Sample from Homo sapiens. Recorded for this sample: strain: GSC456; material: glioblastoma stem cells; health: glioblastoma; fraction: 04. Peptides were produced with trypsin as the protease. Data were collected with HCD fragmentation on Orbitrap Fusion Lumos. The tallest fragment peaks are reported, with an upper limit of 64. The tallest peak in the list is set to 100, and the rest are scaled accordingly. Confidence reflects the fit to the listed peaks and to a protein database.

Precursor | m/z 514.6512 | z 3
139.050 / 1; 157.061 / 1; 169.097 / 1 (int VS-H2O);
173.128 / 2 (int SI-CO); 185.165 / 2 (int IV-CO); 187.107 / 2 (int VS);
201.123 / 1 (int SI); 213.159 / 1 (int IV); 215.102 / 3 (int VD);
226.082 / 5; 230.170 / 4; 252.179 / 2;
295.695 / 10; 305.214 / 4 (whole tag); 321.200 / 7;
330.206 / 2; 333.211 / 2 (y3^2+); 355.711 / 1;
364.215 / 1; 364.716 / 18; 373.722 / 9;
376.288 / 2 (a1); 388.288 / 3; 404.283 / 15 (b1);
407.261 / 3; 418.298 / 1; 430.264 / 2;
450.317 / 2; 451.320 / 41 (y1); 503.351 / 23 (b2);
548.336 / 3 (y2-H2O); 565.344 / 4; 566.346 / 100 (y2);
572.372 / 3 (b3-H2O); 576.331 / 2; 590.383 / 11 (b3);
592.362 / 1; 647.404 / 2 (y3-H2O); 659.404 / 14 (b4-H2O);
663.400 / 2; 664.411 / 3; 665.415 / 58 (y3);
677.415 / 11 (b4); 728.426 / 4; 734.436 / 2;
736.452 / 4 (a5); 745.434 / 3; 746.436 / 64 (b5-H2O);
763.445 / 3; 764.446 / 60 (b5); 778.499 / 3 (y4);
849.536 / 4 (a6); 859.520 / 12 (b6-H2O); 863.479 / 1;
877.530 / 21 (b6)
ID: [TMTpro]-VVSSSIVDK[TMTpro] [0.99]
Theoretical neutral mass: 1540.9322 Da
Precursor mass error: -0.2 ppm
Share of listed intensity explained: 83%
Source protein: 26S proteasome regulatory subunit 10B (PSMC6, P62333)
Neutral mass: 1540.932 Da
Order not shown by the fragments: none